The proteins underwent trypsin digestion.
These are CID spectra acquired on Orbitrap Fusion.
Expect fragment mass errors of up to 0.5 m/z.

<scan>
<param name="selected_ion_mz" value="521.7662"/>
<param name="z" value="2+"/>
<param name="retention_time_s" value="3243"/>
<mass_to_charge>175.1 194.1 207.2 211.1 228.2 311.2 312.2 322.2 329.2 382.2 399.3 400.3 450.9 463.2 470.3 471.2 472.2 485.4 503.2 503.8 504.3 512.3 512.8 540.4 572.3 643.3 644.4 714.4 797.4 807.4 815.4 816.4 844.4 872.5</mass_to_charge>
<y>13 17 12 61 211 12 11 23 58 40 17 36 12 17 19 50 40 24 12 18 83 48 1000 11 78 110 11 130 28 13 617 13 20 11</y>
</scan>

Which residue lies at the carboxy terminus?
R, arginine.

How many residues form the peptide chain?
The peptide has 9 residues.

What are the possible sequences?
VQTAASYFR
Confidence: firm, 99%
Other contenders: nothing close

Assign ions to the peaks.
322.2 [y2], 485.4 [y3], 572.3 [y4], 643.3 [y5], 714.4 [y6], 815.4 [y7], 228.2 [b2], 329.2 [b3], 400.3 [b4], 471.2 [b5], 797.4 [y7-H2O], 211.1 [b2-NH3], 382.2 [b4-H2O], 512.8 [parent-H2O^2+], 644.4 [y5 isotope], 816.4 [y7 isotope]

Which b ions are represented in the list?
b2, b3, b4 and b5.

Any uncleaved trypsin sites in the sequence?
The peptide contains none.

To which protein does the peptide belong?
Proteasome subunit beta (AB1Y20_019034, A0AB34JTU4), residues 130 to 138.